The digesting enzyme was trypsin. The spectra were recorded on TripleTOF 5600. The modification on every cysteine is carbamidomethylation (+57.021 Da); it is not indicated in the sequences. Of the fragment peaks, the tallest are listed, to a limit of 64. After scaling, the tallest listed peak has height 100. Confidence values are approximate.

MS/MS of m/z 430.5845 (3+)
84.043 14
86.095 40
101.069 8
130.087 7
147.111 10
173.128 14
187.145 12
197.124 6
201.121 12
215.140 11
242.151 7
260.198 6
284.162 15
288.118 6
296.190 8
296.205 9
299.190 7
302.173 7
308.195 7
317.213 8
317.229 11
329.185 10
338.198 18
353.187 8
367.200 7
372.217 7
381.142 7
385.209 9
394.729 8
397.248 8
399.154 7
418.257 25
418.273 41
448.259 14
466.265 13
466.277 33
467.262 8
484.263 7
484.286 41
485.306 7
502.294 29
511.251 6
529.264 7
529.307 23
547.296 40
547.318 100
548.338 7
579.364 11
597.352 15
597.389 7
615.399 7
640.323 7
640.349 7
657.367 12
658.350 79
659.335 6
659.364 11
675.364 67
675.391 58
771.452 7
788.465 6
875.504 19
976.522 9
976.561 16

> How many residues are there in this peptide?
A total of 12 residues.

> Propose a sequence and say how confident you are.
1. LTVTSLQETGLK: confident

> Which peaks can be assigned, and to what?
547.318 = y5, 658.350 = y6-NH3, 675.364 = y6, 418.273 = y4, 484.286 = b5-H2O, 86.095 = Imm-L/I, 502.294 = b5, 529.307 = y5-H2O, 284.162 = TVT-H2O internal, 597.352 = b6-H2O, 84.043 = Imm-E-H2O, 187.145 = a2, 201.121 = y4-NH3++, 657.367 = y6-H2O, 215.140 = b2, 329.185 = y6-H2O++, 147.111 = y1, 976.522 = y9, 394.729 = y7++, 397.248 = b4-H2O, 317.213 = y3, 302.173 = TVT internal, 242.151 = LQ internal, 130.087 = y1-NH3, 260.198 = y2, 288.118 = ETG internal, 788.465 = y7